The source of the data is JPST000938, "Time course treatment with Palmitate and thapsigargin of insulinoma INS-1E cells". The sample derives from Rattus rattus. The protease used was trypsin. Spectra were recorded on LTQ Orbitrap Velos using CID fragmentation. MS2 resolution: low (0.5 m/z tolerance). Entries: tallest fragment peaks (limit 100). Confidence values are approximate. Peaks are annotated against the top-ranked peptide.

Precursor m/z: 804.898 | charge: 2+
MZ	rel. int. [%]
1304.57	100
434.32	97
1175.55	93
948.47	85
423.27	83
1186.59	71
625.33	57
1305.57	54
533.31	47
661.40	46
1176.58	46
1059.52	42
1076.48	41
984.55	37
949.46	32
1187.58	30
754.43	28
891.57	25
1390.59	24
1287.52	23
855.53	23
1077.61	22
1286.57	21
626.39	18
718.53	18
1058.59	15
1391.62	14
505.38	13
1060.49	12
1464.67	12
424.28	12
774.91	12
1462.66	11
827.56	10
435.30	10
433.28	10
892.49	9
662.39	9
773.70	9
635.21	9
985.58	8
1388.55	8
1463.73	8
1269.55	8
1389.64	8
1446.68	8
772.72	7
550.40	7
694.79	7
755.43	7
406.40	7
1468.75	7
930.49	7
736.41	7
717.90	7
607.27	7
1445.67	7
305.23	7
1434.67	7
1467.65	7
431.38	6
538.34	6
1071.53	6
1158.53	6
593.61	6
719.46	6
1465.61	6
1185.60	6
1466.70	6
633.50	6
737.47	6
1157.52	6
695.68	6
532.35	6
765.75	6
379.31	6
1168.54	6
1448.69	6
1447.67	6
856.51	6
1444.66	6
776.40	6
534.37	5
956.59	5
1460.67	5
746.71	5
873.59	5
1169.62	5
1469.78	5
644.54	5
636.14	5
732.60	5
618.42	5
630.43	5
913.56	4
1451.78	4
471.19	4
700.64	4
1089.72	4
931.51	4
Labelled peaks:
mz,ion
305.23,y2-NH3
423.27,y3
424.28,y3 13C
434.32,b1
435.30,b1 13C
505.38,a2
533.31,b2
534.37,b2 13C
538.34,y4
607.27,y5-H2O
625.33,y5
626.39,y5 13C
633.50,a3
661.40,b3
662.39,b3 13C
718.53,b4
719.46,b4 13C
736.41,y6-H2O
754.43,y6
755.43,y6 13C
855.53,b5
856.51,b5 13C
891.57,y7
892.49,y7 13C
930.49,y8-H2O
948.47,y8
949.46,y8 13C
956.59,a6
984.55,b6
985.58,b6 13C
1058.59,y9-H2O
1059.52,y9-NH3
1060.49,y9-NH3 13C
1071.53,b7
1076.48,y9
1077.61,y9 13C
1157.52,y10-H2O
1168.54,b8-H2O
1175.55,y10
1176.58,y10 13C
1186.59,b8
1187.58,b8 13C
1269.55,b9-H2O
1287.52,b9
1434.67,b10
Candidate: [iTRAQ8plex]-EVQGHESDTFR (prob. 0.99)
Theoretical neutral mass: 1607.7847 Da; Intensity explained: 68%; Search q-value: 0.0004; Protein match: Villin-1 (Vil1, A6JVU7); Protein positions: 98-108; Order not shown by the fragments: none